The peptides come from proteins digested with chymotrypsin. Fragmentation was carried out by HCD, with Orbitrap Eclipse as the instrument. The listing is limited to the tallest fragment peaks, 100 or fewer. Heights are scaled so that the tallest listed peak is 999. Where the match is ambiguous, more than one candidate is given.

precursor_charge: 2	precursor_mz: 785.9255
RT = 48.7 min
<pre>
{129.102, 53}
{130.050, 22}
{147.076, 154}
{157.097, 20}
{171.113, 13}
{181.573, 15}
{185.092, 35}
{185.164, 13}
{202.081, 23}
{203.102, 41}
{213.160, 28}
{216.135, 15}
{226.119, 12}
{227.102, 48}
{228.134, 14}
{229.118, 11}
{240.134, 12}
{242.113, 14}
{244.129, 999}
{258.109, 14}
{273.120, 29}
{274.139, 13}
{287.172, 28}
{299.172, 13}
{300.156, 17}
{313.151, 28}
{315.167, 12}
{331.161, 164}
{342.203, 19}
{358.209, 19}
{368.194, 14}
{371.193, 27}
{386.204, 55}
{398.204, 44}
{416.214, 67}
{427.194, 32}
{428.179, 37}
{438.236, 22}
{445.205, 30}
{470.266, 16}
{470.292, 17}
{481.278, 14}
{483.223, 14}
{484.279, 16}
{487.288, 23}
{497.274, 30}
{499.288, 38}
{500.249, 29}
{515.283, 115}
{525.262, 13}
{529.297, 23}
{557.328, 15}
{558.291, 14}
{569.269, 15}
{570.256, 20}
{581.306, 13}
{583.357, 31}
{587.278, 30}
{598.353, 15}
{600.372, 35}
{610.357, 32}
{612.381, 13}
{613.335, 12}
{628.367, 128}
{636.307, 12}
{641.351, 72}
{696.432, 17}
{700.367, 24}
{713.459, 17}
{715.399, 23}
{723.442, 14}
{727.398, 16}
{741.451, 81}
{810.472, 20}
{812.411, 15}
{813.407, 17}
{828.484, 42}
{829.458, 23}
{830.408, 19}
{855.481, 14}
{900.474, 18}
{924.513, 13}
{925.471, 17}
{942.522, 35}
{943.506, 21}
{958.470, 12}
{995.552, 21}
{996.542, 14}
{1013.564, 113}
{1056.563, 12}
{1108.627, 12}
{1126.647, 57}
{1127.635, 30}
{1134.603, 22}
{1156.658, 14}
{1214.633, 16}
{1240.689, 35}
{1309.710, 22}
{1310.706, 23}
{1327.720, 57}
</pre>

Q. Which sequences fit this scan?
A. ASKEVILSGGAINSPQ
Certainty: confident

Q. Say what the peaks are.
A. 244.129 y2, 331.161 y3, 147.076 y1, 628.367 b6, 515.283 b5, 1013.564 b11, 741.451 b7, 416.214 b4, 1126.647 b12, 1327.720 b14, 386.204 internal AINS, 227.102 y2-17, 398.204 b4-18, 828.484 b8, 428.179 y4-17, 600.372 a6, 1240.689 b13, 185.092 internal SP, 942.522 b10, 427.194 y4-18, 610.357 b6-18, 445.205 y4, 497.274 b5-18, 273.120 internal SGGA, 213.160 internal VI, 313.151 y3-18, 287.172 b3, 202.081 internal NS, 487.288 a5, 1310.706 b14-17, 1309.710 b14-18, 130.050 y1-17, 995.552 b11-18, 810.472 b8-18, 157.097 internal SP-28, 830.408 y9, 342.203 internal EVI, 925.471 y10-18, 713.459 a7, 216.135 internal SK, 723.442 b7-18, 228.134 internal IN, 558.291 y5, 996.542 b11-17, 924.513 b10-18, 299.172 internal AIN, 185.164 internal VI-28, 1108.627 b12-18, 226.119 y2-18, 1056.563 y11, 315.167 internal INS, 229.118 internal EV